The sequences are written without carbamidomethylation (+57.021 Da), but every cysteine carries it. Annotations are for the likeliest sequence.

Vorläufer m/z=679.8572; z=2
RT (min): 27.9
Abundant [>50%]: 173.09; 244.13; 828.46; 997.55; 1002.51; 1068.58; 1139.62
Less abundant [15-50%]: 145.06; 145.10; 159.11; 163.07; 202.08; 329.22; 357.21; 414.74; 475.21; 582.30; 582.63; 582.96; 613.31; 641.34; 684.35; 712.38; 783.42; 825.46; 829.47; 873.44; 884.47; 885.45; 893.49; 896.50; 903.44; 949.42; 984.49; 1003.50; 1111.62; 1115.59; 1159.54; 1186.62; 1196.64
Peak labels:
244.13  b3
1068.58  b11
173.09  b2
1002.51  y11
997.55  b10
1139.62  b12
163.07  y2
884.47  b9
903.44  y10
145.10  a2
1111.62  a12
357.21  b4
1115.59  y12
145.06  y2-H2O
329.22  a4
984.49  y11-H2O
202.08  y3-H2O
1196.64  b13
1186.62  y13
Best candidate: TAAIVGAHYLAAGSG (confidence 99%)
Modifications: none
Monoisotopic mass: 1357.6990 Da
From protein: Alanine dehydrogenase 1 (ald, A0A0D8FYF4)
Protein positions: 140-154
Observed mass: 1357.700 Da

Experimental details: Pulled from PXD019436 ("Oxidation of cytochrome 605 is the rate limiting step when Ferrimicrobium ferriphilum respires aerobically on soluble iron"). Species sampled: Ferrimicrobium acidiphilum DSM 19497. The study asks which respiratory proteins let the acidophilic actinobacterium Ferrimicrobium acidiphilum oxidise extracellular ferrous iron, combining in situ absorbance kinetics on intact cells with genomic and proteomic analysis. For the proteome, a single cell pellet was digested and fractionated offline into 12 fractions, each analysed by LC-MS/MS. The sample: strain: DSM 19497; material: cells. Digested with trypsin. Mass spectrometer Orbitrap Fusion, fragmentation HCD.